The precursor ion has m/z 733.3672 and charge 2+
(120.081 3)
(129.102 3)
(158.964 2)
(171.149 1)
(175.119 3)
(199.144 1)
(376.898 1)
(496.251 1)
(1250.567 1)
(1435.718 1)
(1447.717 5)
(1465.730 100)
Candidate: VVSIYSLGESSFR with a sodium ion in place of a proton (+21.982 Da); the site is not settled
Certainty: 40%
Lower-ranked matches: none
Neutral mass: 1464.720 Da
Ions assigned: 175.119 (y1), 496.251 (y4), 199.144 (b2), 1250.567 (y11-NH3), 171.149 (a2), 1465.730 (precursor), 120.081 (immonium F)

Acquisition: Organism: Nitrososphaera viennensis EN76. Recorded for this sample: strain: EN76; material: membrane fraction; medium: freshwater medium with ammonium chloride and pyruvate; setting: continuous bioreactor culture; extract: n-dodecyl-beta-D-maltoside solubilised membrane proteins, gel bands. Peptides were generated by digestion with trypsin. Instrument | Q Exactive HF. Peaks come from MaxQuant's processed lists, in which most multiply charged fragments are given as 1+.